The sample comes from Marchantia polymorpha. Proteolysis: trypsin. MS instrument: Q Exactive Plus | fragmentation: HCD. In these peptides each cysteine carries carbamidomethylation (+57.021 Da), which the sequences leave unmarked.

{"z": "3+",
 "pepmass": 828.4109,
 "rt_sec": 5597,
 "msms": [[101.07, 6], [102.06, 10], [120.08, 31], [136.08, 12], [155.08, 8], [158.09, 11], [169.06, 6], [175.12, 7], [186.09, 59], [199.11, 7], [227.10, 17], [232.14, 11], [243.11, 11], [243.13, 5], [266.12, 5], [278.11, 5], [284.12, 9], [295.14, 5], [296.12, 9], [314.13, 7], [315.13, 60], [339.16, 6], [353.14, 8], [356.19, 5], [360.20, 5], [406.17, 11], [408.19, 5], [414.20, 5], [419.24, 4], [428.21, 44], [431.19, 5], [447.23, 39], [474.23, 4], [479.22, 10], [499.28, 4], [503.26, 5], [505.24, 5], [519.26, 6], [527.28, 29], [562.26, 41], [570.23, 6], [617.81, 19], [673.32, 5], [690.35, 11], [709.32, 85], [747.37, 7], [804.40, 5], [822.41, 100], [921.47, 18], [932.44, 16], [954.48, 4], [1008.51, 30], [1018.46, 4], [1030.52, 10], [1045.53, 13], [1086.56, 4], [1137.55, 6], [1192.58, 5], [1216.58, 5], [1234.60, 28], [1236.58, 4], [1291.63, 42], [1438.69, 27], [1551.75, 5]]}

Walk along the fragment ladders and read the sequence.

The neutral mass calculated from the precursor m/z 828.4109 and charge 3+ is 2482.211 Da.

From the C-terminus, the y series, with water plus one proton (19.018) as its origin:
y1 175.12: +156.10 = R
y2 232.14: +57.02 = G
y3 360.20: +128.06 = Q
y4 447.23: +87.03 = S
y5 562.26: +115.03 = D
y6 709.32: +147.06 = F
y7 822.41: +113.09 = L/I
y8 921.47: +99.06 = V
y9 1008.51: +87.04 = S
y10 1137.55: +129.04 = E
y11 1234.60: +97.05 = P
y12 1291.63: +57.03 = G
y13 1438.69: +147.06 = F
Spacing between the final y ion and MH+: 1044.53 = residues not identified by this step

From a start of one proton (1.007), the b ions read from the N-terminal end:
b2 186.09: +185.08 = a gap that fits A + N, or G + Q (order open)
b3 315.13: +129.04 = E
b4 428.21: +113.08 = L/I
b5 527.28: +99.07 = V
b6 690.35: +163.07 = Y
b7 747.37: +57.02 = G
b9 932.44: +185.07 = a gap that fits A + N, or G + Q (order open)
b10 1045.53: +113.09 = L/I

The steps fix (185.08 Da)ELVYG(185.07 Da)LFGPESVLFDSQGR, where a mass stands for residues that they leave open. L is written for L/I.

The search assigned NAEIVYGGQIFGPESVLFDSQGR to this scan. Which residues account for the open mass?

The gap of 185.08 is NA, calculated 185.080.
The gap of 185.07 is GQ, calculated 185.080.
Its calculated mass is 2482.213 Da, and the precursor gives 2482.211.

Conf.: near certain
Annotated peaks: 101.07 = imm. Q | 102.06 = imm. E | 120.08 = imm. F | 136.08 = imm. Y | 155.08 = int GP | 158.09 = a2 | 169.06 = b2-NH3 | 175.12 = y1 | 186.09 = b2 | 199.11 = int PE-CO | 227.10 = int PE | 232.14 = y2 | 243.11 = int GGQ | 243.13 = int EI | 278.11 = int YGG | 284.12 = int GPE | 296.12 = int PES-H2O | 314.13 = int PES | 315.13 = b3 | 356.19 = int GGQI | 360.20 = y3 | 406.17 = int YGGQ | 428.21 = b4 | 431.19 = int FGPE | 447.23 = y4 | 499.28 = a5 | 527.28 = b5 | 562.26 = y5 | 617.81 = y11++ | 673.32 = b6-NH3 | 690.35 = b6 | 709.32 = y6 | 747.37 = b7 | 822.41 = y7 | 921.47 = y8 | 932.44 = b9 | 1008.51 = y9 | 1045.53 = b10 | 1137.55 = y10 | 1234.60 = y11 | 1291.63 = y12 | 1438.69 = y13